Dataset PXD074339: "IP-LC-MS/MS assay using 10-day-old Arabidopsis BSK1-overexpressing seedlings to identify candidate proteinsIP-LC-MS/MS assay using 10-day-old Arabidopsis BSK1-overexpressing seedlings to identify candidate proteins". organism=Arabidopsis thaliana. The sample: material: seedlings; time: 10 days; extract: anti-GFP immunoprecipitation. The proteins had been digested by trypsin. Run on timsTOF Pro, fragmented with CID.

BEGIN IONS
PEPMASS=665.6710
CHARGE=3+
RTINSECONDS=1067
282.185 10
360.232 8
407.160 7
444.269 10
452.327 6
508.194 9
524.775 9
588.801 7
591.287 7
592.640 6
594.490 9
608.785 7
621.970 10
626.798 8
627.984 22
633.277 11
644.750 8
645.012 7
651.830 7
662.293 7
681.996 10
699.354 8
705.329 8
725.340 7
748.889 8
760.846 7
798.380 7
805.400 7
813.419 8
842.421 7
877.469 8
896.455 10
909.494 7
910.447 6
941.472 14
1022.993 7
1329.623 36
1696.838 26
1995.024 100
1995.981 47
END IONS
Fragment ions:
y3 +KGR 360.232
y8 909.494
y14^2+ 805.400
y15 +S 1696.838
y16^2+ +K(cam) 941.472
y16^3+ 627.984
b12^2+ 725.340
b2-NH3 282.185
b11-H2O^2+ 651.830
precursor 1995.024
Proposed sequence: LK(cam)SNNYATHYAESVKGR, 35%; or something else, 65%